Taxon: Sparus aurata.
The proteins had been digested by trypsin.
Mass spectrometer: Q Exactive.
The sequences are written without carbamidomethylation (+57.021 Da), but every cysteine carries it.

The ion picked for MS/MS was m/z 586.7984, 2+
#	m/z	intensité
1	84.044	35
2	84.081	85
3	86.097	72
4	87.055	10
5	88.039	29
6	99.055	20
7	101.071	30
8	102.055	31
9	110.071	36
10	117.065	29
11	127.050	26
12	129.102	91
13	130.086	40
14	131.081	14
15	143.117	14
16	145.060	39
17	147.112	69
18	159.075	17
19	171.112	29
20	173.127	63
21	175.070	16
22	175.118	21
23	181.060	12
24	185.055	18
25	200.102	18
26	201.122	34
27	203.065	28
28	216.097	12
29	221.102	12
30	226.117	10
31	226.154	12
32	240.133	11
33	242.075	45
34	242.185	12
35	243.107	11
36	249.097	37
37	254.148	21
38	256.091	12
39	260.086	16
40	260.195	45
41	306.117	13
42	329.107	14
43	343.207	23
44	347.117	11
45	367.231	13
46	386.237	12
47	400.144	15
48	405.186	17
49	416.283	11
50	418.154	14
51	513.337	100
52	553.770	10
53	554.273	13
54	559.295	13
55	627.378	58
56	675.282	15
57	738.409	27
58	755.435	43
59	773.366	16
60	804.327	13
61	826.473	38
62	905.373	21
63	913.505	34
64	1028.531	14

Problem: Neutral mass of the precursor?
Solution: (m/z − 1.00728) × 2 = 1171.582 Da.

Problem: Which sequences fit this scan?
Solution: GSDSAQNPGVLK
Probability: 0.99

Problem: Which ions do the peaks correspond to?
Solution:
m/z 513.34: y5
m/z 129.10: y1-H2O
m/z 84.08: imm(K-NH3)
m/z 86.10: imm(L/I)
m/z 147.11: y1
m/z 627.38: y6
m/z 260.20: y2
m/z 242.08: b3-H2O
m/z 755.44: y7
m/z 130.09: y1-NH3
m/z 145.06: b2
m/z 826.47: y8
m/z 84.04: imm(Q-NH3)
m/z 913.51: y9
m/z 101.07: imm(Q)
m/z 88.04: imm(D)
m/z 117.07: a2
m/z 203.07: int SD
m/z 738.41: y7-NH3
m/z 127.05: b2-H2O
m/z 254.15: int PGV
m/z 185.06: int SD-H2O
m/z 200.10: int AQ
m/z 159.08: int SA
m/z 175.07: int SD-CO
m/z 260.09: b3
m/z 400.14: b5-H2O
m/z 418.15: b5
m/z 1028.53: y10
m/z 131.08: int SA-CO
m/z 329.11: b4-H2O
m/z 367.23: int PGVL
m/z 242.19: y2-H2O
m/z 347.12: b4
m/z 243.11: int QN
m/z 416.28: y4
m/z 87.06: imm(N)
Apparently also in the isolation window: VAVTEGCDPAR, 2+, precursor 587.78. Ions: b2 171.11, y1 175.12, y3 343.21, y6 675.28, y7 804.33, y8 905.37